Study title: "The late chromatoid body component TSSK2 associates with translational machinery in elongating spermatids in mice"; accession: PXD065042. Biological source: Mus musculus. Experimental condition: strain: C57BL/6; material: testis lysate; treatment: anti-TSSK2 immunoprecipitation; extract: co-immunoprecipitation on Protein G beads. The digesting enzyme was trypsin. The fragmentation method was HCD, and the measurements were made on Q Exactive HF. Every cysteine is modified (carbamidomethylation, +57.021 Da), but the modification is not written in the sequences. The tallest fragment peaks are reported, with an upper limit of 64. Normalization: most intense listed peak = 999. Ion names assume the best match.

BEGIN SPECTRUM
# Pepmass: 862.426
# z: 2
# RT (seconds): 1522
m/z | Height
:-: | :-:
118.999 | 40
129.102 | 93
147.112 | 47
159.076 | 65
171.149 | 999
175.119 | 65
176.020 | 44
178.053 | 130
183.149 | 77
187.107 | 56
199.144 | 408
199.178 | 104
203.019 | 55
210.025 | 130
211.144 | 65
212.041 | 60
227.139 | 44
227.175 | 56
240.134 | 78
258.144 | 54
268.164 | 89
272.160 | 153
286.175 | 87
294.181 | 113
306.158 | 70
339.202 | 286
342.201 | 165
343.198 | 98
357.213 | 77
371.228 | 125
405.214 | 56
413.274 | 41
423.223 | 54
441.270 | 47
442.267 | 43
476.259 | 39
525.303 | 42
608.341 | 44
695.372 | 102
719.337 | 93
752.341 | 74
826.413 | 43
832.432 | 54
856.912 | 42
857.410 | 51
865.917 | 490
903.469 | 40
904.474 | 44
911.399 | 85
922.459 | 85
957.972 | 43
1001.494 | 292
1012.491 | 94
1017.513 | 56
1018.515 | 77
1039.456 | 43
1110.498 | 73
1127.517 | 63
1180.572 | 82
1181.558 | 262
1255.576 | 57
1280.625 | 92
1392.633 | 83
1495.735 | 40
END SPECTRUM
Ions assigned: 175.119 y1; 306.158 y2; 911.399 y8; 1039.456 y9; 1110.498 y10; 159.076 b2; 272.160 b3; 343.198 b4; 525.303 b6-H2O
Proposed peptide: TGLATVAAQGFQASDMR
Certainty: 99%
Mods: none; Chemical formula: C72H118N22O25S; Backbone bonds with an ion: 8 of 16; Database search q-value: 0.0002; Species: Mus musculus; Neutral mass: 1722.837 Da